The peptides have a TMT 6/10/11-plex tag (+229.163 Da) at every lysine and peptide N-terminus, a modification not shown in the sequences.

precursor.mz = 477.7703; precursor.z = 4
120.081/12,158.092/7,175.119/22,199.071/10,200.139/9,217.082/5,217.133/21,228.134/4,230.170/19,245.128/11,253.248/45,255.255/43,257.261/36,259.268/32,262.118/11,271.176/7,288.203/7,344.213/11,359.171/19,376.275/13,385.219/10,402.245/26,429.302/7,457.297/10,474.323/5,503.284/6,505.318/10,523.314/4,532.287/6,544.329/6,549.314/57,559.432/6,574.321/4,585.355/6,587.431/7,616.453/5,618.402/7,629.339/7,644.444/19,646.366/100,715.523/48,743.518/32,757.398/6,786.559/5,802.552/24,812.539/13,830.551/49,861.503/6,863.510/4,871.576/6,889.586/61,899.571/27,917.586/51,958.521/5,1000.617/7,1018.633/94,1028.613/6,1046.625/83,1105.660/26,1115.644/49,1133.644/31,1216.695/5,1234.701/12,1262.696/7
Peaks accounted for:
175.119 y1
288.203 y2
402.245 y3
549.314 y4
646.366 y5
587.431 b1
644.444 b2
743.518 b3
830.551 b4
917.586 b5
1046.625 b6
1262.696 b8
158.092 y1-NH3
271.176 y2-NH3
385.219 y3-NH3
532.287 y4-NH3
629.339 y5-NH3
757.398 y6-H2O
812.539 b4-H2O
899.571 b5-H2O
1028.613 b6-H2O
1115.644 b7-H2O
559.432 a1
616.453 a2
715.523 a3
802.552 a4
889.586 a5
1018.633 a6
1234.701 a8
199.071 int. SE-H2O
200.139 int. NL-CO
217.082 int. SE
217.133 int. PF-CO
228.134 int. NL
245.128 int. PF
262.118 int. FN
359.171 int. PFN
120.081 imm(F)
230.170 tag ion
Candidate peptides:
1. KGVSSESEPFNLR (near certain)
PTMs: only the fixed ones
Mass error: +0.1 ppm
Matched intensity: 74%
Cleavages seen: 11 of 12
Observed mass: 1907.052 Da

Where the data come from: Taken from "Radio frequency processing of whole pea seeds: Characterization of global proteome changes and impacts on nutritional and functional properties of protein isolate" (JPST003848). The biological source of the sample is Lathyrus oleraceus subsp. oleraceus. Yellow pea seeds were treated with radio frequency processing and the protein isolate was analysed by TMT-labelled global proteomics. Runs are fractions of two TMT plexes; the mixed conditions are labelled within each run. Conditions of this sample: material: seed protein isolate. The proteins underwent trypsin digestion. The spectra were recorded on Q Exactive.